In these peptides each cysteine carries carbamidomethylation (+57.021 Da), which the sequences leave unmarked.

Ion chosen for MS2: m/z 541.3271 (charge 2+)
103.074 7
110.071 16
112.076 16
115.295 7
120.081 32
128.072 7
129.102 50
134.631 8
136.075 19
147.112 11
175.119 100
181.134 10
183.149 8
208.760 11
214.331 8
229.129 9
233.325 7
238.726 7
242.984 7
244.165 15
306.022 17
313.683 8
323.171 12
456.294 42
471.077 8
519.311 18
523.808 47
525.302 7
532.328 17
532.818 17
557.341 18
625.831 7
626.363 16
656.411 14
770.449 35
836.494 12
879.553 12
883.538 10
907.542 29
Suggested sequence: [Acetyl]-RLNVTPLAR 0.85; alternatively anything else 0.15
PTMs: acetylation on the N-terminus | Elemental formula: C47H84N16O13 | Mass error: -0.7 ppm | Matched intensity: 47% | Bonds covered: 7 of 8 | Measured neutral mass: 1080.640 Da
Interpreted peaks: [(175.119, "y_1"), (456.294, "y_4"), (557.341, "y_5"), (656.411, "y_6"), (770.449, "y_7"), (883.538, "y_8"), (626.363, "b_5"), (313.683, "b_5^2+"), (836.494, "b_7"), (907.542, "b_8"), (229.129, "y_2-NH3"), (532.328, "prec-H2O^2+"), (532.818, "prec-NH3^2+")]

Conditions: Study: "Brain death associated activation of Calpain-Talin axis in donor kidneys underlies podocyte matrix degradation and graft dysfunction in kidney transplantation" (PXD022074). The sample was taken from Homo sapiens. Sample details: run type: fraction series; material: kidney cortex biopsy, pooled; fraction: gel slice 15. The protease used was trypsin. Acquired on Q Exactive HF.